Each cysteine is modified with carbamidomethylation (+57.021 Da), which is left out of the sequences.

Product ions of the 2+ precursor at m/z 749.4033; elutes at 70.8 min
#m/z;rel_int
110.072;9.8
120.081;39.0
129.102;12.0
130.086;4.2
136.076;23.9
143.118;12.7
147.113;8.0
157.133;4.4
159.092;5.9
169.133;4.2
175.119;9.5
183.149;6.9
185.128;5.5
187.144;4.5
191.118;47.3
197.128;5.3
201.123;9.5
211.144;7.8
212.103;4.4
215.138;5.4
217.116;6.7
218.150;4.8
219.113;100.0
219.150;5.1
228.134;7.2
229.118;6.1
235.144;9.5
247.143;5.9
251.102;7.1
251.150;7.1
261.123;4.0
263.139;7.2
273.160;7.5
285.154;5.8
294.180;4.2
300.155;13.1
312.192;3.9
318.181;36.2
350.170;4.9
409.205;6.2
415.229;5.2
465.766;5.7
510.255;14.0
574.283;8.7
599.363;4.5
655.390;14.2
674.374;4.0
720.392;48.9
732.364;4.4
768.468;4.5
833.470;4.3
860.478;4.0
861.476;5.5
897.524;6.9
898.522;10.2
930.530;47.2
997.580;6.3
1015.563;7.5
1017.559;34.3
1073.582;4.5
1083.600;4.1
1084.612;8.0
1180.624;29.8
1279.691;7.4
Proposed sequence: AFVYSPLPITFDK
Assignment confidence: very high, 99%
Runners-up: none found
Modified residues: none
Calculated mass: 1496.7915 Da
Share of listed intensity explained: 71%
Bonds covered: 9 of 12
Precursor neutral mass: 1496.792 Da
Order taken from the database: A1-F2, P8-I9, F11-D12
Peak annotations: 147.113 = y1, 409.205 = y3, 510.255 = y4, 720.392 = y6, 833.470 = y7, 930.530 = y8, 465.766 = y8(2+), 1017.559 = y9, 1180.624 = y10, 1279.691 = y11, 219.113 = b2, 318.181 = b3, 129.102 = y1-18, 130.086 = y1-17, 191.118 = a2, 183.149 = int PL-28, 187.144 = int IT-28, 197.128 = int IT-18, 211.144 = int PL, 215.138 = int IT, 219.150 = int FV-28, 235.144 = int VY-28, 247.143 = int FV, 251.102 = int YS, 263.139 = int VY, 294.180 = int PIT-18, 312.192 = int PIT, 350.170 = int VYS, 574.283 = int PITFD, 120.081 = imm(F), 136.076 = imm(Y)

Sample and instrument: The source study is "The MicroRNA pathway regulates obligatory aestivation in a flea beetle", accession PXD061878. The sample is from Psylliodes chrysocephalus. Experimental condition: material: whole body, adult females (pool of 4). The proteins were cleaved with trypsin. Fragment spectra were generated by HCD and measured on Q Exactive.